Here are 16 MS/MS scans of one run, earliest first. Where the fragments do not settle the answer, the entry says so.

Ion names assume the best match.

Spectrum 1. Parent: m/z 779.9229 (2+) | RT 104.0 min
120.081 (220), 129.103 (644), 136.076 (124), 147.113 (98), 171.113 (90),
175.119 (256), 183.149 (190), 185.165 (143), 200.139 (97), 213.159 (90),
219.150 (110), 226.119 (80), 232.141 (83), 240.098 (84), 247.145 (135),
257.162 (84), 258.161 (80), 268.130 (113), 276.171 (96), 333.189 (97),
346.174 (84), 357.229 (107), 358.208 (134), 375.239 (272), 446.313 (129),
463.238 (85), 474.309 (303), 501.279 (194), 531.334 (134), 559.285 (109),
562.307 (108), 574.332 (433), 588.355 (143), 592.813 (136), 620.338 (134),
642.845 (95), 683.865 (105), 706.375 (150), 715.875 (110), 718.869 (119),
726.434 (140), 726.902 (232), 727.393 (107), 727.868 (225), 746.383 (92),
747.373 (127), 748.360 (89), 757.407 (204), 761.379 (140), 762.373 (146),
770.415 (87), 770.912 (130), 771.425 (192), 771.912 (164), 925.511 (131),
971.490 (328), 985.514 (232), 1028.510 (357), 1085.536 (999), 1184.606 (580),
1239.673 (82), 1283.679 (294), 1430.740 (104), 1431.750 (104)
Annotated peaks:
imm(F) 120.08
internal-GL 171.11
y1 175.12
internal-FV-CO 219.15
internal-PQ 226.12
y2 232.14
internal-FV 247.15
b2-H2O 258.16
b2 276.17
y3 333.19
b3-H2O 357.23
b3 375.24
a4 446.31
b4 474.31
b5 531.33
y6 574.33
b6 588.36
b15-H2O++ 683.87
y15++ 715.88
y8 746.38
precursor-H2O++ 770.91
y10 971.49
b10 985.51
y11 1028.51
y12 1085.54
y13 1184.61
y14 1283.68
y15 1430.74
y15 M+1 1431.75
Hits:
- KFVVGGPQGDAGLTGR (0.99)
Mods: none
Matched intensity: 55%
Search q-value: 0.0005
Cleavage: one end was not made by the enzyme
Residues the ladder does not order: P7-Q8, G9-D10, A11-L13

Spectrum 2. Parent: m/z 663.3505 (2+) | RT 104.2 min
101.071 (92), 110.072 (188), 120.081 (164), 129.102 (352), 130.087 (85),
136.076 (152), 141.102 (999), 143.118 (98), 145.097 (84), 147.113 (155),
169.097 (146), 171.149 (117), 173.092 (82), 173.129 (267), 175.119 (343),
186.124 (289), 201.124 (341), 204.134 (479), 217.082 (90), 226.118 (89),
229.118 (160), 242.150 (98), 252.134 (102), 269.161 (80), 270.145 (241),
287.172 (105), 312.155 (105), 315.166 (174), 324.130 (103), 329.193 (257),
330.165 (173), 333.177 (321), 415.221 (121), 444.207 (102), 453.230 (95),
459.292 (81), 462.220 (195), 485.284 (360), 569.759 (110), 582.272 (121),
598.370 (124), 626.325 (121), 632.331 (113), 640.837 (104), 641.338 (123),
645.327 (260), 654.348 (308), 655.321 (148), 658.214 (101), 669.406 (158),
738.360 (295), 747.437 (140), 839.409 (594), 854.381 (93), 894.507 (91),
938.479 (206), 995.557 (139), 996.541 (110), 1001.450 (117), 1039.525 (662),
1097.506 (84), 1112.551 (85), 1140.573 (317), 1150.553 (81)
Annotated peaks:
imm(F) 120.08
y1 175.12
b1 186.12
b2-H2O 269.16
b2-NH3 270.15
b2 287.17
y3 453.23
y4 582.27
precursor-H2O++ 654.35
y6 738.36
y7 839.41
y8 938.48
y9 1039.53
y10 1140.57
Hits:
- (+57.02)-KTTVTGVEMFR (0.55)
- K(+57.02)TTVTGVEMFR (0.30)
Same sequence; the site is what is uncertain.

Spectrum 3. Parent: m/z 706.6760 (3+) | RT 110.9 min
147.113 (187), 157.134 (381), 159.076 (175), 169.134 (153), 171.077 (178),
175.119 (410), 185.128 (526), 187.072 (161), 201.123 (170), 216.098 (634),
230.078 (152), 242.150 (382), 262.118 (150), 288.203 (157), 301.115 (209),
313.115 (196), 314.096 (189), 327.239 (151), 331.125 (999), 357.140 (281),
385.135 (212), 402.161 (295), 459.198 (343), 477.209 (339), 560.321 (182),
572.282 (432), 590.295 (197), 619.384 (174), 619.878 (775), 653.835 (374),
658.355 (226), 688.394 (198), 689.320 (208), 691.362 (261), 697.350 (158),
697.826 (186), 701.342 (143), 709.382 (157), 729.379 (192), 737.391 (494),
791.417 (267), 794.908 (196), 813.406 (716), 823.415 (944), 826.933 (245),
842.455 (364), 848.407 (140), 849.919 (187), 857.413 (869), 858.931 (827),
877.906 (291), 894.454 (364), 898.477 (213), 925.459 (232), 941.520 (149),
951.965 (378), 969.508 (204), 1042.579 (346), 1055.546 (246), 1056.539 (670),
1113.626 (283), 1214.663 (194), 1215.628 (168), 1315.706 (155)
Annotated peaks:
y1 147.11
b2 216.10
internal-GDG 230.08
internal-NDA 301.12
b3-H2O 313.12
b3-NH3 314.10
b3 331.13
b4-NH3 385.14
b4 402.16
y12++ 658.36
y6 729.38
y14++ 737.39
y16-CH4SO++ 791.42
y15++ 794.91
y16++ 823.42
y17-CH4SO++ 826.93
y7 842.46
y17-H2O++ 849.92
y17++ 858.93
y18++ 894.45
y8 941.52
y19++ 951.97
y9 1042.58
y11 1214.66
y12 1315.71
Hits:
- TNDAAGDGTTTATVLAH(+57.02)AM(+15.99)VK (0.70)

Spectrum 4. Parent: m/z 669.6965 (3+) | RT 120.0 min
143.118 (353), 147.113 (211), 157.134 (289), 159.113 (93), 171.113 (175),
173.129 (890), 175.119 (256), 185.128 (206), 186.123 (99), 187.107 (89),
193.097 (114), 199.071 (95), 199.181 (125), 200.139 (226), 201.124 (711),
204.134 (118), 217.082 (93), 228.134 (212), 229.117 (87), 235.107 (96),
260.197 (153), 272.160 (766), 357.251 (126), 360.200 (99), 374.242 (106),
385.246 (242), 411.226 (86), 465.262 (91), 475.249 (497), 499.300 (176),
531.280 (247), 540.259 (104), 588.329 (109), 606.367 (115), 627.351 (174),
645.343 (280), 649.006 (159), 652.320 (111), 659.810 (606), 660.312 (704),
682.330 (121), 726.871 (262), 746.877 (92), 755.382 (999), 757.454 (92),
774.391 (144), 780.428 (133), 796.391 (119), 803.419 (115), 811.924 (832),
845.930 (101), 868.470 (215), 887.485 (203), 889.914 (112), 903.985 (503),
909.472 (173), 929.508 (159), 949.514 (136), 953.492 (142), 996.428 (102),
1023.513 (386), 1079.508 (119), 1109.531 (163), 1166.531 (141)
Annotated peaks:
internal-VA-CO 143.12
y1 147.11
internal-AI-CO 157.13
internal-VA 171.11
a2 173.13
internal-AI 185.13
internal-LN-CO 200.14
b2 201.12
internal-LN 228.13
y2 260.20
b3 272.16
a4 357.25
y3 374.24
b4 385.25
y12++ 645.34
y13++ 726.87
y14++ 755.38
y15-NH3++ 803.42
y15++ 811.92
y16++ 868.47
y17++ 903.99
Hits:
- TVAIIGYGSQGH(+57.02)AHALNLK (0.35)
- TVAIIGYGSQGHAH(+57.02)ALNLK (0.35)
Same sequence; the site is what is uncertain.

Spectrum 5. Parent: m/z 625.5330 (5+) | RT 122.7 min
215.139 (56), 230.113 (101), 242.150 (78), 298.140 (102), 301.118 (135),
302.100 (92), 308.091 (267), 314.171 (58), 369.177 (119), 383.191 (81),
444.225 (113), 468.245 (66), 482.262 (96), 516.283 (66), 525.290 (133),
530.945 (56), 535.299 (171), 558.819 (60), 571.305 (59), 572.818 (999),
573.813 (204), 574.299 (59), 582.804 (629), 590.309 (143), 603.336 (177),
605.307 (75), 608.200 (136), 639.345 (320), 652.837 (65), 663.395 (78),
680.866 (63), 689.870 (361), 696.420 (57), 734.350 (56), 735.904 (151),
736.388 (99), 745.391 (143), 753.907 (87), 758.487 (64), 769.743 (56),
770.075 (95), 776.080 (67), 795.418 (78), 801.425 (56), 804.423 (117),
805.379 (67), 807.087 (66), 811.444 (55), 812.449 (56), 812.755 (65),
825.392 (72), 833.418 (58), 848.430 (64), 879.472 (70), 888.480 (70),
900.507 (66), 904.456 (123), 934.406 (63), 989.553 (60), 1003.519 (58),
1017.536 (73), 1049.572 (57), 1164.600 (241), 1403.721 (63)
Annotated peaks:
internal-N(+0.98)GE 302.10
b3 314.17
b4-H2O 383.19
b5-H2O 482.26
y10-H2O++ 516.28
y10++ 525.29
y5 535.30
b6 571.31
y11++ 582.80
internal-PSHSPV 605.31
y12++ 639.35
y6 663.40
y13-H2O++ 680.87
y13++ 689.87
y14-NH3++ 745.39
y14++ 753.91
y15-H2O++ 795.42
y15++ 804.42
y10 1049.57
y11 1164.60
b14 1403.72
Hits:
- AIESVAVEPSHSPVITQTIN(+0.98)GETVKPGPHK (0.90)
Mods: deamidation on N20
Matched intensity: 39%
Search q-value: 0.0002
Residues the ladder does not order: A1-E3, S4-A6, V7-V14, G21-V24, P26-K30

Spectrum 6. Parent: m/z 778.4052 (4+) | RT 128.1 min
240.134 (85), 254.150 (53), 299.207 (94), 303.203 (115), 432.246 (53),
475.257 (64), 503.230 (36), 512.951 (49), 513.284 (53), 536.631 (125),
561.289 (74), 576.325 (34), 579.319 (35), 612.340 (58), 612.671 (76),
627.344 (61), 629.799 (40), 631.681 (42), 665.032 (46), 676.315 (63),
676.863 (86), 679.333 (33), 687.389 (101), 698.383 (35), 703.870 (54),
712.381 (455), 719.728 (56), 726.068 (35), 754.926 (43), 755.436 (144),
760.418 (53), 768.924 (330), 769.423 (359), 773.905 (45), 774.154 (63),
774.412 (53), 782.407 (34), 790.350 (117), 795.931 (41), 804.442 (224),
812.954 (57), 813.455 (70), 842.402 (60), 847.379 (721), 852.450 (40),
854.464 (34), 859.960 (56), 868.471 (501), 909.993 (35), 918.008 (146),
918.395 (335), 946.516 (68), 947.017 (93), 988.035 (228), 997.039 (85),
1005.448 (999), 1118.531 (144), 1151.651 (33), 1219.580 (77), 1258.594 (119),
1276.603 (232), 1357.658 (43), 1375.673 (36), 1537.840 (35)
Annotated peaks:
b2 299.21
y3 303.20
y4 432.25
b13+++ 475.26
y10++ 503.23
b14+++ 512.95
b14+++ M+1 513.28
b15+++ 536.63
y5 561.29
b10++ 576.33
b16+++ 579.32
b17+++ 612.34
b17+++ M+1 612.67
b5 627.34
y13-H2O++ 629.80
b19+++ 665.03
y6 676.32
b12++ 676.86
y14-H2O++ 679.33
b13-NH3++ 703.87
b13++ 712.38
b6 755.44
b14++ 768.92
b14++ M+1 769.42
precursor-H2O++++ 773.91
precursor-NH3++++ 774.15
b15-NH3++ 795.93
b15++ 804.44
y8 847.38
b16-NH3++ 859.96
b16++ 868.47
b17++ 918.01
b18++ 946.52
b18++ M+1 947.02
b19-H2O++ 988.04
b19++ 997.04
y10 1005.45
y11 1118.53
b10 1151.65
y12 1219.58
y13-H2O 1258.59
y13 1276.60
y14-H2O 1357.66
y14 1375.67
Hits:
- IK(+57.02)EQAKPIADSNAIAQVGTISAGNDEEVGK (0.55)
- (+57.02)-IKEQAKPIADSNAIAQVGTISAGNDEEVGK (0.15)
Same sequence; the site is what is uncertain.

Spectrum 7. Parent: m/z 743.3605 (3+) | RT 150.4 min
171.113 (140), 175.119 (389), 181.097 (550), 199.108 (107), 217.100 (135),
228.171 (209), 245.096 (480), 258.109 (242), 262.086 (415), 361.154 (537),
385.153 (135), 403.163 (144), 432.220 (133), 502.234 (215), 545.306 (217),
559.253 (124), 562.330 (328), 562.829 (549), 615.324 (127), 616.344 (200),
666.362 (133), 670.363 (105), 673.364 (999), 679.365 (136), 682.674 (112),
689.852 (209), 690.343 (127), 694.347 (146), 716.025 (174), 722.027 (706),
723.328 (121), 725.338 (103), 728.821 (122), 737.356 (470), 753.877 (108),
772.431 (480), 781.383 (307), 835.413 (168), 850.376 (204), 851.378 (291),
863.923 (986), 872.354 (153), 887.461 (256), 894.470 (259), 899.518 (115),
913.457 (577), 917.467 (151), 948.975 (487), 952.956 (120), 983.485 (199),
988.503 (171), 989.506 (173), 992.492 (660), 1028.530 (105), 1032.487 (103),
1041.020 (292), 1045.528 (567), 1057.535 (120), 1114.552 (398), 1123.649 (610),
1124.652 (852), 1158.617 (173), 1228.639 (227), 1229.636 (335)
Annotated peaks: none made
Hits: no reliable match

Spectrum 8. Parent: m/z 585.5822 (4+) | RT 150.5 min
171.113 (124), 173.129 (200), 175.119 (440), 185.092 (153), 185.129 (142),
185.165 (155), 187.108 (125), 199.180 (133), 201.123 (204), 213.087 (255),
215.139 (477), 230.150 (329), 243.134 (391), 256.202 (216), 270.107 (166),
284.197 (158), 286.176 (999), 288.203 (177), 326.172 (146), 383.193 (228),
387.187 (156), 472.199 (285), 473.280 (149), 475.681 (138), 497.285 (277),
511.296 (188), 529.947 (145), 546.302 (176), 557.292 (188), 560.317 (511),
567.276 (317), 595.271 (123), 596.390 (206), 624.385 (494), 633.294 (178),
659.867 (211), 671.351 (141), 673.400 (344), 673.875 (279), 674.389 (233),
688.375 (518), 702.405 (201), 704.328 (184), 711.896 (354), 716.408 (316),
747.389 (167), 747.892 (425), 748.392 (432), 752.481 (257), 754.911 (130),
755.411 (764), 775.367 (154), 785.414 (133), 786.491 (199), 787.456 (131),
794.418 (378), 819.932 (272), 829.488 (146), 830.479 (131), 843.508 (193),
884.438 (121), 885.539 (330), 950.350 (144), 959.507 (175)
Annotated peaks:
internal-PGD 270.11
internal-DPI 326.17
internal-GDPI 383.19
y8++ 497.29
b4 511.30
y14+++ 529.95
internal-PGDPID 595.27
a5 596.39
b5 624.39
y11++ 659.87
b12++ 673.88
y6 702.41
b6 752.48
b13++ 755.41
y14-H2O++ 785.41
y14++ 794.42
Hits:
- (+57.02)-RLSPIKPGDPIDYKDVDLLK (0.25)

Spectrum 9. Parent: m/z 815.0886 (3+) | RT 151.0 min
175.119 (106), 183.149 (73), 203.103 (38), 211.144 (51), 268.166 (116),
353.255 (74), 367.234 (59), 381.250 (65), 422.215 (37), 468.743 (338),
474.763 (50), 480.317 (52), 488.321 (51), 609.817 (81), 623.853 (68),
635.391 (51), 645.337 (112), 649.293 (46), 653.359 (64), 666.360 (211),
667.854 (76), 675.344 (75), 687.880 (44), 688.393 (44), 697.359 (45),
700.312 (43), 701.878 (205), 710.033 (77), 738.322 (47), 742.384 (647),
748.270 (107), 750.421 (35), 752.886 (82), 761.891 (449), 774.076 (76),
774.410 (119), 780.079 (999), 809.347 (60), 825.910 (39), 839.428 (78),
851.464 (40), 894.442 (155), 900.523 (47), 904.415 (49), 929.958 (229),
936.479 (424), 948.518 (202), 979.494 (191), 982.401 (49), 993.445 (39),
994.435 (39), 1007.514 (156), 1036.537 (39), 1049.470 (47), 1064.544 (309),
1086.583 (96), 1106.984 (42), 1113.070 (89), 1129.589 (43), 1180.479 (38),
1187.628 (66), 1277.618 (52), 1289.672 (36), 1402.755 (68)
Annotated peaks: none made
Hits: no confident match

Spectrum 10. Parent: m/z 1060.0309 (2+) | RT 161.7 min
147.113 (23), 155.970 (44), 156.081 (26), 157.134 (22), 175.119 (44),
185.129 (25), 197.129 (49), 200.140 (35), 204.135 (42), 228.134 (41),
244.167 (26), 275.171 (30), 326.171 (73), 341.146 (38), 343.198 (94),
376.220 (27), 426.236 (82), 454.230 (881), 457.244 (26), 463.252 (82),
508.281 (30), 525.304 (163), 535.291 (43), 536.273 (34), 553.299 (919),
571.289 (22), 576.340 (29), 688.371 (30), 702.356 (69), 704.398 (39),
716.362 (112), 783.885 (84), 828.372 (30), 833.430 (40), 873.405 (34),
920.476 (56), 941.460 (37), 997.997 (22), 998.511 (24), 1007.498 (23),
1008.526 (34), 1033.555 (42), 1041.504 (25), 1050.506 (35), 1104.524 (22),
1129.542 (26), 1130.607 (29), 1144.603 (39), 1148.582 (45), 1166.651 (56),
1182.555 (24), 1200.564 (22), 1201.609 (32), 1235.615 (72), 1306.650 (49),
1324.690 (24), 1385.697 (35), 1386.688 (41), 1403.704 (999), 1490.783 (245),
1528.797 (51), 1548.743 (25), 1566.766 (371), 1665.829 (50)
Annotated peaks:
y1 147.11
b2 197.13
internal-QV-CO 200.14
y2 204.14
internal-QV 228.13
y3 275.17
b3 326.17
y4 376.22
a4 426.24
b4 454.23
y5 463.25
y10-H2O++ 508.28
a5 525.30
b5-H2O 535.29
b5-NH3 536.27
b5 553.30
y6 576.34
a6 688.37
y14++ 702.36
y7 704.40
b6 716.36
y15++ 783.89
y8 833.43
y9 920.48
y10 1033.56
y11 1148.58
y12 1235.62
y13 1306.65
y14-H2O 1385.70
y14-NH3 1386.69
y14 1403.70
y15-H2O 1548.74
y15 1566.77
y16 1665.83
Hits:
- (+26.02)-LGEQVYPASDLSEQISTAGK (0.80)

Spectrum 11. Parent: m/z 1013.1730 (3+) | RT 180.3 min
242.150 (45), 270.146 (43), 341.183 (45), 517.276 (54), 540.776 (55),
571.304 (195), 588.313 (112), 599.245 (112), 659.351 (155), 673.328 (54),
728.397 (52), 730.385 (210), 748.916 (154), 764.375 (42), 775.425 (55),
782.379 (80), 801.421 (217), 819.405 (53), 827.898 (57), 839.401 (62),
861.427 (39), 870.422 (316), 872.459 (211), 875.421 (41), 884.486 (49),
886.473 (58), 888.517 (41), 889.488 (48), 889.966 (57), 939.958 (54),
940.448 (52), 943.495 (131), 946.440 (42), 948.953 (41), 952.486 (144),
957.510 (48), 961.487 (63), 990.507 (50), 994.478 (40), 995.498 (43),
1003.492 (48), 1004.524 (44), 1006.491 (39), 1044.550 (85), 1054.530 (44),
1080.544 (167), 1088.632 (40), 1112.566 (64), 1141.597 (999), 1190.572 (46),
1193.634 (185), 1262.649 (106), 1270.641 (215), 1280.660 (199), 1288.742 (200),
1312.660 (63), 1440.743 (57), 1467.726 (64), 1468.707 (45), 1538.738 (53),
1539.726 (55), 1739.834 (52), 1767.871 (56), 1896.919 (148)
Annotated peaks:
internal-LQ 242.15
internal-PTA 270.15
internal-PTAA 341.18
y5 517.28
b12++ 540.78
y13++ 571.30
y6 588.31
y7 659.35
y8 730.39
b9-H2O 764.38
b9 782.38
y9 801.42
b17++ 827.90
b10 839.40
y18-H2O++ 870.42
y10 872.46
b19-H2O++ 939.96
b19-NH3++ 940.45
y11 943.50
b19++ 948.95
b11 952.49
y12 1044.55
b12 1080.54
y13 1141.60
b13 1193.63
b14-H2O 1262.65
y14 1270.64
b14 1280.66
y16 1440.74
y17-NH3 1538.74
y18-H2O 1739.83
b18 1767.87
b19 1896.92
Hits:
- AASGHTGSLGLQLSW(+15.99)DGLEPTAAAAAAAEAAR (0.75)

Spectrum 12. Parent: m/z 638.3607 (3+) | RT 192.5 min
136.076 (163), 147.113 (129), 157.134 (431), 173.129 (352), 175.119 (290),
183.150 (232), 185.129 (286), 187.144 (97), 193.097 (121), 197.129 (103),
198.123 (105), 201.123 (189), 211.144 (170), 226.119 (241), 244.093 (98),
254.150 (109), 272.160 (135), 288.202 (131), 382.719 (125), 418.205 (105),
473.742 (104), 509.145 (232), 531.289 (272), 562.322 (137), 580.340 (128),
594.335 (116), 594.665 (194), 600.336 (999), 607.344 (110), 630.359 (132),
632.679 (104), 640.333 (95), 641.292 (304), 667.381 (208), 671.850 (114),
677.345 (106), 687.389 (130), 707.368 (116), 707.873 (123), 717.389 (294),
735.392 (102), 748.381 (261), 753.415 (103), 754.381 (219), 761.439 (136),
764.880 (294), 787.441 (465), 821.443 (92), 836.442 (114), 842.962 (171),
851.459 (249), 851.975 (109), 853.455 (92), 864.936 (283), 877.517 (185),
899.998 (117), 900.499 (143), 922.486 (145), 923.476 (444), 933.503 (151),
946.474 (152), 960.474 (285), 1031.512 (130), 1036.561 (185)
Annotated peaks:
y1 175.12
b2-NH3 226.12
b7++ 382.72
y4 607.34
precursor-NH3+++ 632.68
b6 667.38
y5 735.39
y6 836.44
b8 877.52
y7 923.48
y8 1036.56
Hits:
- (+57.02)-GKVPVEPLLSTQWFVR (0.35)
- GK(+57.02)VPVEPLLSTQWFVR (0.30)
Same sequence; the site is what is uncertain.

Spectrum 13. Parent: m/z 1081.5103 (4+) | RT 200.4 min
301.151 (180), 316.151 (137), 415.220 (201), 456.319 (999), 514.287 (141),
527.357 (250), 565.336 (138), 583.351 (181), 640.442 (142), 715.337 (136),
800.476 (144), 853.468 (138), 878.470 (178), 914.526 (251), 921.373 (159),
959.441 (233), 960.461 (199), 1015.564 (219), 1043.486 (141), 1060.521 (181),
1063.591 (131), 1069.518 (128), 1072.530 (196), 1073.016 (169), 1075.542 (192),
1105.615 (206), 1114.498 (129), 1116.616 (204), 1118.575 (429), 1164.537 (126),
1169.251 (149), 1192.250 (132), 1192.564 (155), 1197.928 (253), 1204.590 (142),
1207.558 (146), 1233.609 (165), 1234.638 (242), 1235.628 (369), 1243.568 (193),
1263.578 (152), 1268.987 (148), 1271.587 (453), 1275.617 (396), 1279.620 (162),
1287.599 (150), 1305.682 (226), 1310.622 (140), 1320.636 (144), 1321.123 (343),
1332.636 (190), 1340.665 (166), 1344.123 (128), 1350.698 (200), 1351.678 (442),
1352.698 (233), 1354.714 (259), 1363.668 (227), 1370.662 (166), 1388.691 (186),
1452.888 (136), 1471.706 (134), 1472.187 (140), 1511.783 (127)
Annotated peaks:
internal-LSN(+0.98) 316.15
y4 456.32
y5 527.36
y6 640.44
b8-H2O 715.34
y7 800.48
y8 914.53
y9 1015.56
y19-H2O++ 1073.02
y10 1116.62
y30+++ 1164.54
y22-H2O++ 1263.58
y33+++ 1279.62
b23++ 1287.60
b24++ 1344.12
y12 1363.67
b27-NH3++ 1472.19
Hits:
- GDGVGTFVVGVNDDQYRHEDWNILSN(+0.98)ASC(+57.02)TTNC(+57.02)LAPIVK (0.40)
- GDGVGTFVVGVNDDQYRHEDWNILSNASC(+57.02)TTNC(+57.02)LAPIVK picked at isotope +1 (0.35)
- GDGVGTFVVGVN(+0.98)DDQYRHEDWNILSNASC(+57.02)TTNC(+57.02)LAPIVK (0.05)

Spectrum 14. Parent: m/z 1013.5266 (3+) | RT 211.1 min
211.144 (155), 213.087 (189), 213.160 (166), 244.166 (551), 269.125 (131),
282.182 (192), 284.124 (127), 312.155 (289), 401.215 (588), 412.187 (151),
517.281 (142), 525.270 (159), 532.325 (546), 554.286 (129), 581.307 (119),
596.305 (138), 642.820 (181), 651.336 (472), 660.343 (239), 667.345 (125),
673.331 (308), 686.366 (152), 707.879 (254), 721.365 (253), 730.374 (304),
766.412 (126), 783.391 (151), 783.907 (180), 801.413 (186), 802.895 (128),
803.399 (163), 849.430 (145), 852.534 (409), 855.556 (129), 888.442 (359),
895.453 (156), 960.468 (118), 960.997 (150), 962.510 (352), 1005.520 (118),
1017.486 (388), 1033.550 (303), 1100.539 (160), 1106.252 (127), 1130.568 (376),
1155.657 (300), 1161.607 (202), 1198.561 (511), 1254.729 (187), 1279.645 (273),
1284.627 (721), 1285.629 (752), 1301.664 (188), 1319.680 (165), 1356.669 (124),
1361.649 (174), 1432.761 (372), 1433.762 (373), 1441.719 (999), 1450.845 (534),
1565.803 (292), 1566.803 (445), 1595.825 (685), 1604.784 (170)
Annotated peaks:
internal-PD 213.09
internal-VI 213.16
y2 244.17
internal-PDV 312.16
b9++ 517.28
internal-PDVIE 554.29
b10++ 581.31
b12-H2O++ 651.34
b12++ 660.34
b6 686.37
b13-H2O++ 707.88
y14++ 721.37
y7 730.37
y8 801.41
y15++ 802.90
y15++ M+1 803.40
b7 849.43
y9 888.44
b16-H2O++ 895.45
b8 962.51
y10 1017.49
b9 1033.55
y11 1130.57
b10 1161.61
b12-H2O 1301.66
b12 1319.68
b13 1432.76
b13 M+1 1433.76
y14 1441.72
b14 1595.83
y15 1604.78
Hits:
- RLGPFDYLAQGTLYPDVIESAGTNVDPK picked at isotope +2 (0.90)
Mods: none
Matched intensity: 51%
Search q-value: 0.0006
Residues the ladder does not order: R1-D6, G11-T12, P15-V17, G22-D26, P27-K28

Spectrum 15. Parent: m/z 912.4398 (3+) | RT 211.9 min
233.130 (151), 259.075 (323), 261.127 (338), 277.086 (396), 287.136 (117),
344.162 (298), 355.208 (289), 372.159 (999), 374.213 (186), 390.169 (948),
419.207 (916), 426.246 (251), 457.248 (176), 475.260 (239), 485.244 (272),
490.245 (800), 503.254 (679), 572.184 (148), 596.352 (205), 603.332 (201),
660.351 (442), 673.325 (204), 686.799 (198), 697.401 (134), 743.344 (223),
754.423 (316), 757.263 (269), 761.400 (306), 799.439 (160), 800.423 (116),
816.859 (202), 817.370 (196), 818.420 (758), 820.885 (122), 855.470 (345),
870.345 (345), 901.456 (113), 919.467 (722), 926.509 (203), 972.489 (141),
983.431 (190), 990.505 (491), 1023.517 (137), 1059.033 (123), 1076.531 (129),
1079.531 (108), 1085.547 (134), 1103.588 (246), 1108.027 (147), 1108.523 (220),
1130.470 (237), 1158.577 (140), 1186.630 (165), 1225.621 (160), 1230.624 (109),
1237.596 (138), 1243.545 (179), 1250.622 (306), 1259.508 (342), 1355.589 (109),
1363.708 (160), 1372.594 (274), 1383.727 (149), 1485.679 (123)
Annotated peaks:
b2-H2O 259.08
b2 277.09
b3-H2O 372.16
internal-M(+15.99)LL 374.21
b3 390.17
a4 475.26
b4-H2O 485.24
b4 503.25
internal-PDDED 572.18
y21-H2O++ 1108.03
y21-NH3++ 1108.52
y12 1250.62
b11 1259.51
y13 1363.71
b12 1372.59
b13 1485.68
Hits:
- EM(+15.99)LLPDDEDANIIM(+31.99)LATGTGIAPMR (0.20)
- EM(+15.99)LLPDDEDANIIMLATGTGIAPM(+31.99)R (0.15)
Same sequence; the site is what is uncertain.

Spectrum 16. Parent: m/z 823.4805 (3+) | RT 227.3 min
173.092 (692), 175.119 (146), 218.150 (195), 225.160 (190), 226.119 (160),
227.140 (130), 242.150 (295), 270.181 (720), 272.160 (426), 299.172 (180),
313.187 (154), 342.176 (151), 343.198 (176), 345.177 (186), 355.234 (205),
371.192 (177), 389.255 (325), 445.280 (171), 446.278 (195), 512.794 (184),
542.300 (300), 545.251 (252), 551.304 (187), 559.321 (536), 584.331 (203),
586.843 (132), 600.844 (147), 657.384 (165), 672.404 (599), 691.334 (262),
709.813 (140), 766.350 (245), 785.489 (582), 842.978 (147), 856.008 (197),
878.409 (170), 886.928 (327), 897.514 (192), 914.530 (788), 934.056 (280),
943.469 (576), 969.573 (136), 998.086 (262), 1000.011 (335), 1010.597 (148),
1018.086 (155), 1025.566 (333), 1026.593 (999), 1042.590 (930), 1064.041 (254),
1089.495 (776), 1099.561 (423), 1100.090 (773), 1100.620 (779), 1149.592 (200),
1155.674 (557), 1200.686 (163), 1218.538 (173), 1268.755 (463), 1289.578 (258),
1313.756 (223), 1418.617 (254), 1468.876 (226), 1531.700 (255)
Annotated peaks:
y2 218.15
internal-IQ 242.15
b3 270.18
internal-NIA 299.17
internal-INN 342.18
internal-LIQ 355.23
internal-IQE 371.19
y4 445.28
y9-H2O++ 512.79
y5-NH3 542.30
b12++ 551.30
y5 559.32
b13++ 600.84
b14++ 657.38
y6 672.40
y7 785.49
y15++ 856.01
y8 914.53
y17++ 934.06
y18++ 969.57
y19++ 998.09
y20-NH3++ 1018.09
y9-NH3 1025.57
y20++ 1026.59
y9 1042.59
y10 1155.67
b13 1200.69
y11 1268.76
b14 1313.76
y13 1468.88
Hits:
- VGLFGGAGVGK(+57.02)TVLIQELINNIAK (0.75)

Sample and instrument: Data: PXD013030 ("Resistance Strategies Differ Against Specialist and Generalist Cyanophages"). Sample details: organism: Synechococcus; treatment: cyanophage infection. Protease used: trypsin. Spectra from Q Exactive, fragmentation method HCD.